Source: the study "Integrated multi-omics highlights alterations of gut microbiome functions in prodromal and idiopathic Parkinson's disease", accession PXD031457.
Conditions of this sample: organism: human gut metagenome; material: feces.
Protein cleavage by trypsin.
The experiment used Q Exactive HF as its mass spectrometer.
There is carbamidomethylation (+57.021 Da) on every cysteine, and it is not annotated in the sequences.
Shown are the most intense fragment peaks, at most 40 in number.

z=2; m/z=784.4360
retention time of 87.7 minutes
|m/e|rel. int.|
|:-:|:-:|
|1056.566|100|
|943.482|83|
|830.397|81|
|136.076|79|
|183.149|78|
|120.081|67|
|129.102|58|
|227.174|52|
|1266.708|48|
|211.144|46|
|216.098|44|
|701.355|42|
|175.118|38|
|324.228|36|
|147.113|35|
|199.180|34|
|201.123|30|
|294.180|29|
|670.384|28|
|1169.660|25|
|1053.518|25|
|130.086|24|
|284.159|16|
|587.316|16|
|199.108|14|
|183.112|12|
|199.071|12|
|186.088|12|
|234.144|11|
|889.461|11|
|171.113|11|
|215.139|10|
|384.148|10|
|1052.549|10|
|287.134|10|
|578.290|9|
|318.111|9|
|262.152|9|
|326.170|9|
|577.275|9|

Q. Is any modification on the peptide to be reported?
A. No, none to report.

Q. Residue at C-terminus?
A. Arginine, R.

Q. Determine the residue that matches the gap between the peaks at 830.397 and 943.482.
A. With a residue mass of 113.084, leucine or isoleucine (L/I) matches the gap of 113.085.

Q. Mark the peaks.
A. {"1056.566": "y9", "943.482": "y8", "830.397": "y7", "1266.708": "y11", "701.355": "y6", "175.118": "y1", "324.228": "int PIL", "201.123": "b2", "1169.660": "y10", "284.159": "b3-H2O", "587.316": "y5", "183.112": "b2-H2O", "262.152": "y2", "326.170": "int PEV"}

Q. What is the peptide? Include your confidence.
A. ISTPILLENPEVSR
Posterior probability: 99%

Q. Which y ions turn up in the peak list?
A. y1, y2, y5, y6, y7, y8, y9, y10 and y11.

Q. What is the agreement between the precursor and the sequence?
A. The calculated m/z is 784.4381, so the error is -2.7 ppm.

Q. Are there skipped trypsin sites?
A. The peptide contains none.

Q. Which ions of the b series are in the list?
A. b2.